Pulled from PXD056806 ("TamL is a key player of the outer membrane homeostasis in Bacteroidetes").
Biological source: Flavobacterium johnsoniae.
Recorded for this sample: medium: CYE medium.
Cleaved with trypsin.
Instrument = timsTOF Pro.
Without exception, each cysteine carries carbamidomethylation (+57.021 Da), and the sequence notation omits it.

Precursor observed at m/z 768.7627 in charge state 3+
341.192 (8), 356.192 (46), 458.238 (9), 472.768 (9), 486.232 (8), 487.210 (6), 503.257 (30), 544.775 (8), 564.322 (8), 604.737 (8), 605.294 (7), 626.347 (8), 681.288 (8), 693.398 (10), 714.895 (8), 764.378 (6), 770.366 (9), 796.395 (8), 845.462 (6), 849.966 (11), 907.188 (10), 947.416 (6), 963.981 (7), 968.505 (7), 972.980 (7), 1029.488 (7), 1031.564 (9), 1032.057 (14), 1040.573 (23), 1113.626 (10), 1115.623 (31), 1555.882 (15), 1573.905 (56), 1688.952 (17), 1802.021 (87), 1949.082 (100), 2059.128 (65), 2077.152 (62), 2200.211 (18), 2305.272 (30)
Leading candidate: NLQFIDPLLHGIKPIENNTK
Estimated confidence: highly likely, 90%
Other possibilities: none close
Modified residues: none | Molecular formula: C105H170N28O30 | Theoretical neutral mass: 2303.2638 Da | Precursor mass error: +1.1 ppm | Intensity explained: 64% | Protein: PrgI family protein (SAMN05444388_11241, A0A1M5TU18) | Protein positions: 3-22 | Organism: Flavobacterium johnsoniae | Specificity: one end was not made by the enzyme
Assignments: y(17)+ (1949.08), y(16)+ (1802.02), y(18)-H2O+ (2059.13), y(18)+ (2077.15), y(14)+ (1573.91), b(3)+ (356.19), b(4)+ (503.26), y(15)+ (1688.95), y(14)-H2O+ (1555.88), y(10)+ (1113.63), y(4)-H2O+ (458.24), b(4)-NH3+ (486.23), y(5)+ (605.29)